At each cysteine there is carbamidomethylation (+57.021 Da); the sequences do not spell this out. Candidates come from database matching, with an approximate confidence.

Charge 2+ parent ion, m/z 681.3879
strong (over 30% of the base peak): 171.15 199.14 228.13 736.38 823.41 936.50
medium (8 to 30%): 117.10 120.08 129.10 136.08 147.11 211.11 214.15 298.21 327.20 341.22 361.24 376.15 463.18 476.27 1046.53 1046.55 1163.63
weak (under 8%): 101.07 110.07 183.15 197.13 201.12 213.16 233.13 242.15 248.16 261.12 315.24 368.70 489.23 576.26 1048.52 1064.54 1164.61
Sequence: unidentified
Neutral mass: 1360.761 Da

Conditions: Digestion enzyme: trypsin. Instrument for these spectra: Q Exactive. The peak lists were processed by MaxQuant, which moves fragments of known charge to their 1+ m/z.